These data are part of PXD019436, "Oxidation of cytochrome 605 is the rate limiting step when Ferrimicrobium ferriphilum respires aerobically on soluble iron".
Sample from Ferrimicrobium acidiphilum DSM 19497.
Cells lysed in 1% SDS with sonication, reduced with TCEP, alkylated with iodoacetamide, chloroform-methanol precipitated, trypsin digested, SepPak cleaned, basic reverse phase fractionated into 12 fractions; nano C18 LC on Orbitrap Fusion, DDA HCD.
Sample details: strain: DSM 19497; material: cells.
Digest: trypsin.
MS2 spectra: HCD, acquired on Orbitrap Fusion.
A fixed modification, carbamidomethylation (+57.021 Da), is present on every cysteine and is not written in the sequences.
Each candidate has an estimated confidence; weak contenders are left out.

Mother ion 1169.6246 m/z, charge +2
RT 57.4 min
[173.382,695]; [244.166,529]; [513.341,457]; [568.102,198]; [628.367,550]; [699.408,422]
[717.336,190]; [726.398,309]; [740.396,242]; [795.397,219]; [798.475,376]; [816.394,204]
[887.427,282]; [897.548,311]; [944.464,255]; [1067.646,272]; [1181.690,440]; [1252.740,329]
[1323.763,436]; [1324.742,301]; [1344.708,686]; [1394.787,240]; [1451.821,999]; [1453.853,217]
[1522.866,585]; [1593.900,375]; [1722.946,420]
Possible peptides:
1. VVGSMAAEAAGAAANGLVVAN[Deamidated]GVIPK, 0.99
PTMs: deamidation on N21 | Chemical formula: C101H172N28O33S | Precursor mass error: -0.7 ppm | Intensity explained: 71% | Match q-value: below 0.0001 | Protein: NMT1/THI5 like protein (FEAC_16880, A0A0D8FTJ8) | Position in protein: 115-140 | Protein's organism: Ferrimicrobium acidiphilum | Stretches of unproven order: V1-A7, G16-L17, G22-I24, P25-K26
Annotated peaks: y2 = 244.166; y5 = 513.341; y6 = 628.367; y7 = 699.408; y8 = 798.475; b9 = 816.394; b10 = 887.427; y9 = 897.548; b11 = 944.464; y11 = 1067.646; y12 = 1181.690; y13 = 1252.740; y14 = 1323.763; y15 = 1394.787; y16 = 1451.821; y17 = 1522.866; y18 = 1593.900; y19 = 1722.946